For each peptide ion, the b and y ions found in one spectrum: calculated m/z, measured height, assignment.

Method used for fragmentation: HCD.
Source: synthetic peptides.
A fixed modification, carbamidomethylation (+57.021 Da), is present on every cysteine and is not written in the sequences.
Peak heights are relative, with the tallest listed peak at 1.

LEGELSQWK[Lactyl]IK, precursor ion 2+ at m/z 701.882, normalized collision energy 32
m/z 147.113 intensiteit 1.00 y1+
m/z 243.134 intensiteit 0.51 b2+
m/z 260.197 intensiteit 0.16 y2+
m/z 300.155 intensiteit 0.42 b3+
m/z 387.729 intensiteit 0.01 y5++
m/z 429.198 intensiteit 0.19 b4+
m/z 460.313 intensiteit 0.13 y3+
m/z 487.787 intensiteit 0.01 y7++
m/z 552.308 intensiteit 0.01 y8++
m/z 629.314 intensiteit 0.03 b6+
m/z 646.392 intensiteit 0.25 y4+
m/z 757.373 intensiteit 0.09 b7+
m/z 774.451 intensiteit 0.13 y5+
m/z 861.483 intensiteit 0.44 y6+
m/z 974.567 intensiteit 0.22 y7+
m/z 1103.609 intensiteit 0.06 y8+
m/z 1143.568 intensiteit 0.07 b9+
m/z 1160.631 intensiteit 0.32 y9+
m/z 1289.674 intensiteit 0.03 y10+

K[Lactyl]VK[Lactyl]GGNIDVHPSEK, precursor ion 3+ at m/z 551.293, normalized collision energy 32
m/z 147.113 intensiteit 0.42 y1+
m/z 182.097 intensiteit 0.05 y3++
m/z 276.155 intensiteit 0.13 y2+
m/z 279.168 intensiteit 0.01 b4++
m/z 299.153 intensiteit 0.07 y5++
m/z 300.192 intensiteit 0.52 b2+
m/z 348.687 intensiteit 0.22 y6++
m/z 363.187 intensiteit 0.14 y3+
m/z 364.701 intensiteit 0.03 b6++
m/z 406.201 intensiteit 0.06 y7++
m/z 421.243 intensiteit 0.06 b7++
m/z 460.240 intensiteit 1.00 y4+
m/z 462.743 intensiteit 0.10 y8++
m/z 500.308 intensiteit 0.18 b3+
m/z 557.329 intensiteit 0.02 b4+
m/z 576.786 intensiteit 0.10 y11++
m/z 597.299 intensiteit 0.40 y5+
m/z 614.351 intensiteit 0.06 b5+
m/z 645.346 intensiteit 0.06 b11++
m/z 676.844 intensiteit 0.23 y12++
m/z 696.367 intensiteit 0.19 y6+
m/z 726.378 intensiteit 0.03 y13++
m/z 728.394 intensiteit 0.22 b6+
m/z 811.394 intensiteit 0.40 y7+
m/z 841.478 intensiteit 0.11 b7+
m/z 924.479 intensiteit 0.10 y8+
m/z 956.505 intensiteit 0.13 b8+
m/z 1038.521 intensiteit 0.01 y9+
m/z 1095.543 intensiteit 0.02 y10+
m/z 1152.564 intensiteit 0.14 y11+

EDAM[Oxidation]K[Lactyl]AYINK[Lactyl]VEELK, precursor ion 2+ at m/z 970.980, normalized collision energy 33
m/z 147.113 intensiteit 0.22 y1+
m/z 245.077 intensiteit 0.10 b2+
m/z 260.197 intensiteit 0.19 y2+
m/z 316.114 intensiteit 0.31 b3+
m/z 389.239 intensiteit 0.13 y3+
m/z 463.149 intensiteit 0.16 b4+
m/z 518.282 intensiteit 0.50 y4+
m/z 617.350 intensiteit 0.25 y5+
m/z 662.808 intensiteit 0.06 b10++
m/z 663.265 intensiteit 0.11 b5+
m/z 734.303 intensiteit 0.07 b6+
m/z 813.426 intensiteit 0.06 y12++
m/z 817.467 intensiteit 0.24 y6+
m/z 897.366 intensiteit 0.06 b7+
m/z 931.509 intensiteit 0.60 y7+
m/z 1044.594 intensiteit 0.55 y8+
m/z 1207.657 intensiteit 1.00 y9+
m/z 1278.694 intensiteit 0.91 y10+
m/z 1478.810 intensiteit 0.28 y11+

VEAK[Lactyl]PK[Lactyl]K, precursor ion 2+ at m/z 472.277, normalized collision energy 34
m/z 147.113 intensiteit 0.09 y1+
m/z 229.118 intensiteit 0.24 b2+
m/z 300.155 intensiteit 0.03 b3+
m/z 322.703 intensiteit 0.03 y4++
m/z 347.229 intensiteit 0.07 y2+
m/z 358.221 intensiteit 0.02 y5++
m/z 444.282 intensiteit 1.00 y3+
m/z 500.271 intensiteit 0.01 b4+
m/z 644.398 intensiteit 0.10 y4+
m/z 715.435 intensiteit 0.27 y5+
m/z 844.477 intensiteit 0.17 y6+

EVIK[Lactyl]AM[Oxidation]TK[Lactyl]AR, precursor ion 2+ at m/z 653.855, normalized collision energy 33
m/z 175.119 intensiteit 0.59 y1+
m/z 229.118 intensiteit 0.43 b2+
m/z 246.156 intensiteit 0.11 y2+
m/z 342.202 intensiteit 0.06 b3+
m/z 446.272 intensiteit 0.09 y3+
m/z 483.258 intensiteit 0.22 y7++
m/z 539.800 intensiteit 0.11 y8++
m/z 547.320 intensiteit 0.19 y4+
m/z 694.355 intensiteit 0.35 y5+
m/z 765.392 intensiteit 1.00 y6+
m/z 965.508 intensiteit 0.60 y7+
m/z 1078.593 intensiteit 0.27 y8+

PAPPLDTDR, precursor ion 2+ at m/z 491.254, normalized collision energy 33
m/z 169.097 intensiteit 0.16 b2+
m/z 175.119 intensiteit 0.18 y1+
m/z 266.150 intensiteit 0.02 b3+
m/z 290.146 intensiteit 0.01 y2+
m/z 358.682 intensiteit 0.39 y6++
m/z 391.194 intensiteit 0.10 y3+
m/z 407.209 intensiteit 1.00 y7++
m/z 506.221 intensiteit 0.10 y4+
m/z 619.305 intensiteit 0.12 y5+
m/z 716.357 intensiteit 0.64 y6+
m/z 813.410 intensiteit 0.29 y7+
m/z 884.447 intensiteit 0.06 y8+

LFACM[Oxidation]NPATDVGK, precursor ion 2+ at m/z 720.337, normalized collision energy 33
m/z 147.113 intensiteit 0.22 y1+
m/z 204.134 intensiteit 0.63 y2+
m/z 261.160 intensiteit 0.79 b2+
m/z 303.203 intensiteit 0.33 y3+
m/z 332.197 intensiteit 0.17 b3+
m/z 418.230 intensiteit 0.21 y4+
m/z 519.277 intensiteit 0.28 y5+
m/z 590.314 intensiteit 0.06 y6+
m/z 687.367 intensiteit 1.00 y7+
m/z 801.410 intensiteit 0.46 y8+
m/z 948.445 intensiteit 0.35 y9+
m/z 1236.539 intensiteit 0.49 b11+

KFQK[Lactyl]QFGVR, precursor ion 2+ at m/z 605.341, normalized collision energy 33
m/z 175.119 intensiteit 0.22 y1+
m/z 274.187 intensiteit 0.03 y2+
m/z 276.171 intensiteit 0.15 b2+
m/z 331.209 intensiteit 0.14 y3+
m/z 404.229 intensiteit 0.07 b3+
m/z 467.759 intensiteit 0.02 y7++
m/z 478.277 intensiteit 0.18 y4+
m/z 541.293 intensiteit 0.05 y8++
m/z 604.345 intensiteit 0.02 b4+
m/z 606.336 intensiteit 0.27 y5+
m/z 732.404 intensiteit 0.02 b5+
m/z 806.452 intensiteit 0.46 y6+
m/z 879.472 intensiteit 0.02 b6+
m/z 934.510 intensiteit 0.77 y7+
m/z 936.494 intensiteit 0.03 b7+
m/z 1035.562 intensiteit 0.03 b8+
m/z 1081.579 intensiteit 1.00 y8+

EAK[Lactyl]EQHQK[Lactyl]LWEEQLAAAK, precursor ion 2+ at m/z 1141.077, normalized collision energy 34
m/z 147.113 intensiteit 0.39 y1+
m/z 218.150 intensiteit 0.43 y2+
m/z 289.187 intensiteit 0.55 y3+
m/z 360.224 intensiteit 0.56 y4+
m/z 401.203 intensiteit 0.36 b3+
m/z 473.308 intensiteit 0.27 y5+
m/z 601.367 intensiteit 0.13 y6+
m/z 618.815 intensiteit 0.12 b9++
m/z 711.854 intensiteit 0.15 b10++
m/z 730.409 intensiteit 0.24 y7+
m/z 776.376 intensiteit 0.24 b11++
m/z 795.363 intensiteit 0.20 b6+
m/z 840.897 intensiteit 0.11 b12++
m/z 859.452 intensiteit 0.30 y8+
m/z 904.926 intensiteit 0.14 b13++
m/z 923.422 intensiteit 0.42 b7+
m/z 1045.531 intensiteit 0.32 y9+
m/z 1123.538 intensiteit 0.68 b8+
m/z 1158.615 intensiteit 0.26 y10+
m/z 1236.622 intensiteit 1.00 b9+
m/z 1358.731 intensiteit 0.19 y11+
m/z 1422.701 intensiteit 0.37 b10+
m/z 1486.790 intensiteit 0.18 y12+
m/z 1551.744 intensiteit 0.14 b11+
m/z 1623.849 intensiteit 0.14 y13+
m/z 1680.786 intensiteit 0.14 b12+
m/z 1808.845 intensiteit 0.13 b13+

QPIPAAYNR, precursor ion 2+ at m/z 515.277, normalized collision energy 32
m/z 175.119 intensiteit 0.77 y1+
m/z 226.119 intensiteit 0.07 b2+
m/z 289.162 intensiteit 0.05 y2+
m/z 339.203 intensiteit 0.11 b3+
m/z 346.180 intensiteit 0.73 y6++
m/z 402.722 intensiteit 0.01 y7++
m/z 436.255 intensiteit 0.04 b4+
m/z 452.225 intensiteit 0.20 y3+
m/z 523.262 intensiteit 0.29 y4+
m/z 594.299 intensiteit 0.41 y5+
m/z 691.352 intensiteit 1.00 y6+
m/z 804.436 intensiteit 0.34 y7+
m/z 855.436 intensiteit 0.01 b8+
m/z 901.489 intensiteit 0.03 y8+

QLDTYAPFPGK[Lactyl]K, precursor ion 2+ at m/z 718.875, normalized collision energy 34
m/z 147.113 intensiteit 0.20 y1+
m/z 242.150 intensiteit 0.13 b2+
m/z 347.229 intensiteit 0.09 y2+
m/z 357.177 intensiteit 0.09 b3+
m/z 373.216 intensiteit 0.04 y6++
m/z 404.250 intensiteit 0.19 y3+
m/z 458.225 intensiteit 0.02 b4+
m/z 501.303 intensiteit 1.00 y4+
m/z 648.372 intensiteit 0.09 y5+
m/z 745.424 intensiteit 0.54 y6+
m/z 816.461 intensiteit 0.24 y7+
m/z 979.525 intensiteit 0.11 y8+
m/z 1080.572 intensiteit 0.05 y9+
m/z 1195.599 intensiteit 0.18 y10+
m/z 1308.683 intensiteit 0.04 y11+

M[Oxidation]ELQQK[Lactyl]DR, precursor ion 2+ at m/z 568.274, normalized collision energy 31
m/z 175.119 intensiteit 0.70 y1+
m/z 277.085 intensiteit 0.79 b2+
m/z 290.146 intensiteit 0.28 y2+
m/z 373.693 intensiteit 0.02 y5++
m/z 390.169 intensiteit 0.59 b3+
m/z 430.235 intensiteit 0.10 y6++
m/z 481.218 intensiteit 0.07 b7++
m/z 490.262 intensiteit 0.42 y3+
m/z 494.757 intensiteit 0.01 y7++
m/z 618.321 intensiteit 0.83 y4+
m/z 646.286 intensiteit 0.02 b5+
m/z 746.379 intensiteit 0.96 y5+
m/z 846.403 intensiteit 0.01 b6+
m/z 859.463 intensiteit 1.00 y6+
m/z 961.430 intensiteit 0.01 b7+
m/z 988.506 intensiteit 0.16 y7+

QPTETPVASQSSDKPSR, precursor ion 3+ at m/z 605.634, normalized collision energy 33
m/z 175.119 intensiteit 0.33 y1+
m/z 226.119 intensiteit 0.06 b2+
m/z 244.153 intensiteit 0.07 y4++
m/z 345.182 intensiteit 0.09 y6++
m/z 359.204 intensiteit 0.36 y3+
m/z 452.728 intensiteit 0.07 y8++
m/z 487.299 intensiteit 0.39 y4+
m/z 496.244 intensiteit 0.20 y9++
m/z 531.762 intensiteit 0.26 y10++
m/z 581.297 intensiteit 0.19 y11++
m/z 602.326 intensiteit 0.08 y5+
m/z 629.823 intensiteit 1.00 y12++
m/z 680.347 intensiteit 0.24 y13++
m/z 689.358 intensiteit 0.19 y6+
m/z 776.390 intensiteit 0.43 y7+
m/z 795.392 intensiteit 0.16 y15++
m/z 904.448 intensiteit 0.17 y8+
m/z 991.480 intensiteit 0.33 y9+
m/z 1039.505 intensiteit 0.11 b10+
m/z 1062.517 intensiteit 0.27 y10+